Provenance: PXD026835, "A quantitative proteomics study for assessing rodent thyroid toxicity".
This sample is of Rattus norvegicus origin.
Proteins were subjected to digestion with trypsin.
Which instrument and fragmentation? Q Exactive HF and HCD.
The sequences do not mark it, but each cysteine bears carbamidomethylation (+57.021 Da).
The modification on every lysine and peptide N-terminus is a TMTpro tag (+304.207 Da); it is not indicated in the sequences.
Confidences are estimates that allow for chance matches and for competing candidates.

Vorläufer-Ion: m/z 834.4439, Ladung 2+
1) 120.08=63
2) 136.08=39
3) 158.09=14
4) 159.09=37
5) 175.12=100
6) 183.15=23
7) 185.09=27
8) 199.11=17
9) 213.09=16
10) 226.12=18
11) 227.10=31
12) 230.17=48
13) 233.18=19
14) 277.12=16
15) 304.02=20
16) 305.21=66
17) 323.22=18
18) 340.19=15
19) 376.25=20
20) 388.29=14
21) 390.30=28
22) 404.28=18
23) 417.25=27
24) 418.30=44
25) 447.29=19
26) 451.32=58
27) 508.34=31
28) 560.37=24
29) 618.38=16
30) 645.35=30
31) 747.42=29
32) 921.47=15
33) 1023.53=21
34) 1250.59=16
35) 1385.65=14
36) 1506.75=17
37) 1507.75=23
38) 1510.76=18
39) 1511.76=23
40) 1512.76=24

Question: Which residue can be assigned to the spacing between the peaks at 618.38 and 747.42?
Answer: Observed difference: 129.04. Matching residue: glutamate (E). Residue mass: 129.04.

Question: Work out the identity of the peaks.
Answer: 175.12 = y1, 417.25 = y3, 645.35 = y5, 921.47 = y7, 1250.59 = y10, 418.30 = b1, 618.38 = b3, 747.42 = b4, 1023.53 = b6, 158.09 = y1-NH3, 390.30 = a1, 120.08 = F immonium, 305.21 = intact tag

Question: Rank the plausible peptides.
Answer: IAEEFEVELER
Confidence: very strong, 99%
Also possible: none

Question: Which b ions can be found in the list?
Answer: b1, b3, b4 and b6.

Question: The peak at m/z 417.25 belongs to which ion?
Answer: The identity of the m/z 417.25 peak is y3: the last 3 residues (LER), charge 1+.

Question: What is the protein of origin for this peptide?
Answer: Pyruvate carboxylase, mitochondrial (Pc, P52873), residues 1044 to 1054.